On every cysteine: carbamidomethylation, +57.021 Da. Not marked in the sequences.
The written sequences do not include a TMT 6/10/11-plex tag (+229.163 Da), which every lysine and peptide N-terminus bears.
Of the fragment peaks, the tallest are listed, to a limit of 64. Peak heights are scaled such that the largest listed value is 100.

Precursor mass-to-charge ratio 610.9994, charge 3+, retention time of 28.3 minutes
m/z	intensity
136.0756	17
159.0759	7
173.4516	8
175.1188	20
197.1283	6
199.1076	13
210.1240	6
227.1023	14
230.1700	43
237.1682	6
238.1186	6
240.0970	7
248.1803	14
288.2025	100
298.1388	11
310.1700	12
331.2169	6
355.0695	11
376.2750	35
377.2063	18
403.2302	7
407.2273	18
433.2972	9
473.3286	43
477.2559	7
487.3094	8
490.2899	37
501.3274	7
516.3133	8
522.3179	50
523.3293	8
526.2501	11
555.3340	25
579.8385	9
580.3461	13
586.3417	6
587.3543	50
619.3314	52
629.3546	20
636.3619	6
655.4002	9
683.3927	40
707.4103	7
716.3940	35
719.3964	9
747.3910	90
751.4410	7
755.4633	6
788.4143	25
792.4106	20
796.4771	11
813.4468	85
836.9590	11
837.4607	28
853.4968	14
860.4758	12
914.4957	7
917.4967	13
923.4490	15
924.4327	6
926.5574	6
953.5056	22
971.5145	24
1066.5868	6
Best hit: M[Oxidation]LEQIGTPEALDLR
Chance of being right: 99%
Share of listed intensity explained: 64%; Backbone bonds with an ion: 13 of 13; Neutral mass: 1829.976 Da; Order not fixed by the main ion series: none
Fragment matches: 159.0759 is int GT | 175.1188 is y1 | 199.1076 is int TP | 227.1023 is int PE | 230.1700 is tag ion | 288.2025 is y2 | 298.1388 is int PEA | 377.2063 is b1 | 403.2302 is y3 | 407.2273 is y7²⁺ | 477.2559 is y9-H2O²⁺ | 490.2899 is b2 | 516.3133 is y4 | 526.2501 is int PEALD | 555.3340 is b3-CH4SO | 587.3543 is y5 | 619.3314 is b3 | 683.3927 is b4-CH4SO | 716.3940 is y6 | 719.3964 is a4 | 747.3910 is b4 | 796.4771 is b5-CH4SO | 813.4468 is y7 | 853.4968 is b6-CH4SO | 860.4758 is b5 | 914.4957 is y8 | 917.4967 is b6 | 953.5056 is y9-H2O | 971.5145 is y9 | 1066.5868 is y10-H2O

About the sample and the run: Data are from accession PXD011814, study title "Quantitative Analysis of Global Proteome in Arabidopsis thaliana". Sample source (organism): Arabidopsis thaliana. The sample: material: seedling. The peptides come from proteins digested with trypsin. Instrument: Q Exactive; fragmentation: HCD.